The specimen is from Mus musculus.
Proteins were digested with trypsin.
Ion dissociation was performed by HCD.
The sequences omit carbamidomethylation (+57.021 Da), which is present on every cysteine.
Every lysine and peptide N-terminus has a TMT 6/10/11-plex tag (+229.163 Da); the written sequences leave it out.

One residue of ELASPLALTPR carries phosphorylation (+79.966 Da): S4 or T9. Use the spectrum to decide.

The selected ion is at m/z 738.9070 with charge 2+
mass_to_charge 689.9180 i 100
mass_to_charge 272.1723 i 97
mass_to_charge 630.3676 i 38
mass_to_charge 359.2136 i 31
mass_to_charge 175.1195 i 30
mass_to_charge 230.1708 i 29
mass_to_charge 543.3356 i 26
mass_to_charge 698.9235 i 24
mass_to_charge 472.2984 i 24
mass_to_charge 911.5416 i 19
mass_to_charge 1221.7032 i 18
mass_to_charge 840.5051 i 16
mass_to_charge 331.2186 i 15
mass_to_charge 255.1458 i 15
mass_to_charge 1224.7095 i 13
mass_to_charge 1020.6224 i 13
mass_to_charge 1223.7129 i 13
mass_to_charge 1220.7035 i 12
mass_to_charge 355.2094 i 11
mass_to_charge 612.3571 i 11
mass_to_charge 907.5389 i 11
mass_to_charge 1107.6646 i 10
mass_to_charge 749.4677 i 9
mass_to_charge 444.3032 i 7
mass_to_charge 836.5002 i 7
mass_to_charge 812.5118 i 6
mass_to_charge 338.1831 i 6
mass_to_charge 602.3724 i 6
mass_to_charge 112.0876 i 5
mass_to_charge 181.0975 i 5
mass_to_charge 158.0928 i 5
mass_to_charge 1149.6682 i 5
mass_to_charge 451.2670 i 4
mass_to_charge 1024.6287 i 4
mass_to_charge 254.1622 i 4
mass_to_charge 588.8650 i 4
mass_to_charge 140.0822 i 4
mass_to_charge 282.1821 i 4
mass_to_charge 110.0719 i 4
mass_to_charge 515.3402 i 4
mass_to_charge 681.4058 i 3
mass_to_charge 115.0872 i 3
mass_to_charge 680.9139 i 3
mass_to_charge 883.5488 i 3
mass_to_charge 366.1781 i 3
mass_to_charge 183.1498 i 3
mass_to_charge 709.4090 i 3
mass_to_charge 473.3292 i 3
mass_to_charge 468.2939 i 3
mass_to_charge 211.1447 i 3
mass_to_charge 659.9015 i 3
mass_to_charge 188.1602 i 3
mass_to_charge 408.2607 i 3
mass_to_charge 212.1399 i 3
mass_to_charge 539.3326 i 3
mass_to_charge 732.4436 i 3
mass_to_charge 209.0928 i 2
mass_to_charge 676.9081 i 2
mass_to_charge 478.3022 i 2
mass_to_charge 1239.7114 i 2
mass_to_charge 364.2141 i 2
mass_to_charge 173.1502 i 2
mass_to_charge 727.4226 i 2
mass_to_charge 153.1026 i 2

It is on T9, making the peptide ELASPLALT(+79.97)PR. Judged by b4+ at 630.3676, b6+ at 840.5051 and b7+ at 911.5416, the fit is to T9 and not to S4.

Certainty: secure, 99%
Peak identities: 175.12 y1+ +R; 272.17 y2+ +P; 359.21 b1+ +E; 472.30 b2+ +L; 543.34 b3+ +A; 630.37 b4+ +S; 727.42 b5+ +P; 840.51 b6+ +L; 911.54 b7+ +A; 1024.63 b8+ +L; 158.09 y1-NH3+; 254.16 y2-H2O+; 255.15 y2-NH3+; 355.21 y3-H3PO4+; 468.29 y4-H3PO4+; 539.33 y5-H3PO4+; 749.47 y7-H3PO4+; 836.50 y8-H3PO4+; 907.54 y9-H3PO4+; 1020.62 y10-H3PO4+; 612.36 b4-H2O+; 709.41 b5-H2O+; 1107.66 b9-H3PO4+; 331.22 a1+; 444.30 a2+; 515.34 a3+; 602.37 a4+; 812.51 a6+; 883.55 a7+; 689.92 prec-H3PO4++; 183.15 PL-CO internal; 211.14 PL internal; 282.18 PLA internal; 112.09 immonium R-NH3; 230.17 whole tag